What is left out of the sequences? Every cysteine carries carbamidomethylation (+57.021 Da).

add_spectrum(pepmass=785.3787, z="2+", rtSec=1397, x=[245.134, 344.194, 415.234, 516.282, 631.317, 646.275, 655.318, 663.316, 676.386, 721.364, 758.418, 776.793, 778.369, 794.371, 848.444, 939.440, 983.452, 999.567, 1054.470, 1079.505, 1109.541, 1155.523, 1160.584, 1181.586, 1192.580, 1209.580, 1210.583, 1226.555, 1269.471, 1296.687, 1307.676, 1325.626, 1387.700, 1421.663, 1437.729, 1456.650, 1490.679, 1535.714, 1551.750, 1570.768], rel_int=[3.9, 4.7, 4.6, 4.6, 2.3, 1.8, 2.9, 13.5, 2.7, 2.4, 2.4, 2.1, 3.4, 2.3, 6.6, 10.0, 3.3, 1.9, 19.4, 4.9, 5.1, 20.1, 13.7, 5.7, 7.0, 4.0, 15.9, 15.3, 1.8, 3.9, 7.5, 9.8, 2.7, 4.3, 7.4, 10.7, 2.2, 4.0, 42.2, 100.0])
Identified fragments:
* 245.13 = b2
* 344.19 = b3
* 415.23 = b4
* 516.28 = b5
* 631.32 = b6
* 663.32 = y12++
* 794.37 = b7
* 939.44 = y8
* 1054.47 = y9
* 1155.52 = y10
* 1226.56 = y11
* 1325.63 = y12
* 1456.65 = y13
Peptide: LMVATDYGQVEDTK
Reliability: firm
Next best: n/a
Modifications: none | Calculated monoisotopic mass: 1568.7392 Da | Error: +2.3 ppm | Intensity explained: 32% | Bond coverage: 7 of 13 | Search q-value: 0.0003 | Neutral mass: 1568.743 Da | Order not fixed by the main ion series: G8-K14

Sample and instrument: Sample source (organism): Phytophthora nicotianae. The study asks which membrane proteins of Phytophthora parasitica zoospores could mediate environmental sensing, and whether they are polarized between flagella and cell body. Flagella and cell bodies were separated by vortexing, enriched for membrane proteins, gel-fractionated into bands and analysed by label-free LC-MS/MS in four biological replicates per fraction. Sample details: material: zoospore cell body membrane fraction; time: zoospore stage; medium: V8 liquid medium, then 2% water agar for 7 days, zoospores released in water; extract: membrane-enriched (Mem-PER), SDS-PAGE gel band in-gel tryptic digest. The digest was prepared with trypsin. The measurements were made on timsTOF Pro.